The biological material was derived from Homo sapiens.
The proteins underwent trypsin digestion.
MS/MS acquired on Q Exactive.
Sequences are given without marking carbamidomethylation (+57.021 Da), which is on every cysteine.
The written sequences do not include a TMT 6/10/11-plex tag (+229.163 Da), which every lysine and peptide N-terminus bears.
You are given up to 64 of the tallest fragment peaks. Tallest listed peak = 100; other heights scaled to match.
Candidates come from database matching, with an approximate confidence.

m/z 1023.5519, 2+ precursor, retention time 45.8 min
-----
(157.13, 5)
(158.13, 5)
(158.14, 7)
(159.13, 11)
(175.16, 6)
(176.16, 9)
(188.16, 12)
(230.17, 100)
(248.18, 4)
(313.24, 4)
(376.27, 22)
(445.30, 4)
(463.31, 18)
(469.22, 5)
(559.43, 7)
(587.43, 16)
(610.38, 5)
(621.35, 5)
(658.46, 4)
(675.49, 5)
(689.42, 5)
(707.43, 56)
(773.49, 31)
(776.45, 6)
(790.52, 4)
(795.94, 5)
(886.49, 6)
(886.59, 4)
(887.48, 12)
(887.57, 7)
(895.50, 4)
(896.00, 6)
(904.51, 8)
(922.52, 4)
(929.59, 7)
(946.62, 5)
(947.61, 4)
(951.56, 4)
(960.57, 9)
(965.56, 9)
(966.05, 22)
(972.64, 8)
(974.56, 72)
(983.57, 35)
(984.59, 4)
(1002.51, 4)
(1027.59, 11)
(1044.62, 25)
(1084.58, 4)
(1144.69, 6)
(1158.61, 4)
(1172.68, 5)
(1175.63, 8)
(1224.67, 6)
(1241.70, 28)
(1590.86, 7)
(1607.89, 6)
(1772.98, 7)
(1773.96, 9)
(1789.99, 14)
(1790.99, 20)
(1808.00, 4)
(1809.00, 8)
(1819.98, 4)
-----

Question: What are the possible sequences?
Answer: KADRDQS[+79.9663]PFSK
Reliability: 99%

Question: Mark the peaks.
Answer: [(230.17, "intact tag"), (376.27, "y1"), (445.30, "y2-18"), (463.31, "y2"), (559.43, "a1"), (587.43, "b1"), (610.38, "y3"), (621.35, "b7-98^2+"), (658.46, "b2"), (689.42, "y4-18"), (707.43, "y4"), (773.49, "b3"), (776.45, "y5-98"), (904.51, "y6-98"), (929.59, "b4"), (974.56, "p-98^2+"), (1027.59, "b5-17"), (1044.62, "b5"), (1144.69, "a6"), (1172.68, "b6"), (1175.63, "y8-98"), (1241.70, "b7-98")]

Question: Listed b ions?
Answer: b1, b2, b3, b4, b5 and b6.

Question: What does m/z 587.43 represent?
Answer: The m/z 587.43 peak is b1, meaning the first residue (K), charge 1+.

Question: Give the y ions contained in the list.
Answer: y1, y2, y3 and y4.